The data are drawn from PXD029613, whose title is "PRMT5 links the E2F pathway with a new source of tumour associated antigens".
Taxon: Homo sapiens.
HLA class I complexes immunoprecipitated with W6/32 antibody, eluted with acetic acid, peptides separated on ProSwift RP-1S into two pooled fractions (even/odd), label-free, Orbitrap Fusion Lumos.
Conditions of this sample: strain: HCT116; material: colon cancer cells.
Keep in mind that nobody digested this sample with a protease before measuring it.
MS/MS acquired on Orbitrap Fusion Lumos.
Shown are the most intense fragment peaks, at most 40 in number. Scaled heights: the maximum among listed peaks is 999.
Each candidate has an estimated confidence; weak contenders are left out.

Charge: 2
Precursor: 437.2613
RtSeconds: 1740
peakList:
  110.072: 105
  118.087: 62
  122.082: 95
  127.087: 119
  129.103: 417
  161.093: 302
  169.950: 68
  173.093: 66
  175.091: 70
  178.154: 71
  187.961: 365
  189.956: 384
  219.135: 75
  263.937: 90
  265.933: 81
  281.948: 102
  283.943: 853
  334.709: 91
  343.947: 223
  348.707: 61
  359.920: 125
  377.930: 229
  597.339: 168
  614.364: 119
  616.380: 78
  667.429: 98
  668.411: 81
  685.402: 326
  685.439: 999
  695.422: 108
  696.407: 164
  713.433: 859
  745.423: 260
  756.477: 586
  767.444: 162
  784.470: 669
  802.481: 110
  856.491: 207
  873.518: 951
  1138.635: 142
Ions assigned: y2 161.093; y6 616.380; y7 745.423; b5 614.364; b6 713.433; b7 784.470; b5-NH3 597.339; b6-H2O 695.422; b6-NH3 696.407; b6-NH3 2+ 348.707; b7-NH3 767.444; a6 685.439; a7 756.477; p 873.518
Leading candidate: KERISVAA
Est. probability: 0.75
Runners-up: KEIRSVAA (prob. 0.25)
More than one sequence is compatible with the scan.